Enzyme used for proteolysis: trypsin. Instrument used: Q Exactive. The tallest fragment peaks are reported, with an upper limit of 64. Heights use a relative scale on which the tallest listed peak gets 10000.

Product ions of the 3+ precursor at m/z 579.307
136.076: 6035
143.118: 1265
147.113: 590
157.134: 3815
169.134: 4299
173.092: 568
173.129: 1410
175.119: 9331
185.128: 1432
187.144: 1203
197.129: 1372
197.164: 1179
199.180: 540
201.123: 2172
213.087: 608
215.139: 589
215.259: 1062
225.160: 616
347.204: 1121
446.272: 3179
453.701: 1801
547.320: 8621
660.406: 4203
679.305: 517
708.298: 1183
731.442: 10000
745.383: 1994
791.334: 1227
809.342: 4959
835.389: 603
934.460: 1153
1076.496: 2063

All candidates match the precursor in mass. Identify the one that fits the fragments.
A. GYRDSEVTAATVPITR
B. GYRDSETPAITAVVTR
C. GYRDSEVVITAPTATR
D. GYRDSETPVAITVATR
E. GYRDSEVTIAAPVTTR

Which one? D, GYRDSETPVAITVATR.

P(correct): 99%
What each peak is: 731.442 = y(7), 175.119 = y(1), 547.320 = y(5), 136.076 = Y immonium, 809.342 = b(7), 169.134 = internal PV-CO, 660.406 = y(6), 157.134 = internal AI-CO, 446.272 = y(4), 201.123 = internal TV, 1076.496 = b(10), 453.701 = b(8)++, 185.128 = internal AI, 173.129 = internal TV-CO, 197.129 = internal PV, 791.334 = b(7)-H2O, 187.144 = internal IT-CO, 708.298 = b(6), 347.204 = y(3), 215.139 = internal IT, 173.092 = internal AT